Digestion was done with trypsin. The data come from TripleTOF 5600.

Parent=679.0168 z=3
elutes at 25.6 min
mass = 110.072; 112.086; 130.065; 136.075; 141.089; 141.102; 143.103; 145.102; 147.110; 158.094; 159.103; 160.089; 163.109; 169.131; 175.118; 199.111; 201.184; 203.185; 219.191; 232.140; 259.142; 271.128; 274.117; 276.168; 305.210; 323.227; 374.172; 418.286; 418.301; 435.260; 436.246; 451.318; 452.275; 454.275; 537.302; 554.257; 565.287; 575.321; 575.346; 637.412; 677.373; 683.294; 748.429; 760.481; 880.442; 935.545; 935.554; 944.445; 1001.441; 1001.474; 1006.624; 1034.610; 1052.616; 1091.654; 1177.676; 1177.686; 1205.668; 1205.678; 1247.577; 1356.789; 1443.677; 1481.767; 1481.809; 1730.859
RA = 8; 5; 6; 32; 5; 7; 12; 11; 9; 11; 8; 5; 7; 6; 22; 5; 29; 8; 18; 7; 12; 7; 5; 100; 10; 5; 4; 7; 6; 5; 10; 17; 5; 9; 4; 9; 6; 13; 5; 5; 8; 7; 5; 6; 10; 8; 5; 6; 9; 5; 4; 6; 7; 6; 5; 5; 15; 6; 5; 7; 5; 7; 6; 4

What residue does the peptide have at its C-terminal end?
Arginine, i.e. R.

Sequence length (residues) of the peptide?
It has 14 residues.

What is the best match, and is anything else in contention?
(itraq8)-MRPVFVGNFEYDTR
Certainty: very strong
Close rivals: none

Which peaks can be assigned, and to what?
y2 = 276.168 | immonium Y = 136.075 | y1 = 175.118 | b2-NH3 = 575.321 | y2-NH3 = 259.142 | y1-NH3 = 158.094 | b12²⁺ = 880.442 | tag ion = 305.210 | b1 = 436.246 | y4 = 554.257 | y8 = 1001.441 | b5 = 935.545 | b10 = 1481.767 | y5 = 683.294 | b8 = 1205.678 | b7 = 1091.654 | b6 = 1034.610 | immonium R-NH3 = 112.086 | a8 = 1177.686 | y12 = 1443.677 | y10 = 1247.577 | a6 = 1006.624 | y3-NH3 = 374.172